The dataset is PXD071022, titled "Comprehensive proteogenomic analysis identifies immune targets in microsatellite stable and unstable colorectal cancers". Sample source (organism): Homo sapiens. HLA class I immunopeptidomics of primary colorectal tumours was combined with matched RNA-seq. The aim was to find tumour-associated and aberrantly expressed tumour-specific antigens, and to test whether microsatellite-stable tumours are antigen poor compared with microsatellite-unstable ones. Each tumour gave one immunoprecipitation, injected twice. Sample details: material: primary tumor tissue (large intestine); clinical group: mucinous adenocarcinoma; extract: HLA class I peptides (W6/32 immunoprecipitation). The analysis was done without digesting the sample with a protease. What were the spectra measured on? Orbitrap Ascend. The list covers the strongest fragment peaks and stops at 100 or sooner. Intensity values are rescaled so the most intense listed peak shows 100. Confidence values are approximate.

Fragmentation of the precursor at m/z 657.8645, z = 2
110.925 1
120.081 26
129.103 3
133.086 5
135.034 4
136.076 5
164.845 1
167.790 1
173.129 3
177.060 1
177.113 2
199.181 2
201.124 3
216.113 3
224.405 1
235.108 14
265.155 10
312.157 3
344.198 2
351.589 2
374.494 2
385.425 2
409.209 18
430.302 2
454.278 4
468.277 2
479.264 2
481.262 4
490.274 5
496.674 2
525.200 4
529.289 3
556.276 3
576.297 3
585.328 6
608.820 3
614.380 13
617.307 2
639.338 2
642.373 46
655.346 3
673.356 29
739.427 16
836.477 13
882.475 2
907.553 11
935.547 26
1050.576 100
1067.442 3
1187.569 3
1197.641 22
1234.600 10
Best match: APFRGLPPVDFV
Estimated probability: 0.99
Modifications: none | Chemical formula: C64H95N15O15 | Monoisotopic mass: 1313.7132 Da | Mass error: +0.9 ppm | Bonds covered: 7 of 11 | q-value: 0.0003 | Protein match: Mannosyl-oligosaccharide 1,2-alpha-mannosidase IA (MAN1A1, P33908) | Residues: 166-177 | Organism: Homo sapiens | Neutral mass: 1313.714 Da
What each peak is:
- imm(F), 120.081
- y2+, 265.155
- PVD internal, 312.157
- PPVD internal, 409.209
- b9++, 468.277
- b5+, 529.289
- PPVDF internal, 556.276
- a6+, 614.380
- b6+, 642.373
- y6-H2O+, 655.346
- y6+, 673.356
- b7+, 739.427
- b8+, 836.477
- a9+, 907.553
- b9+, 935.547
- b10+, 1050.576
- b11+, 1197.641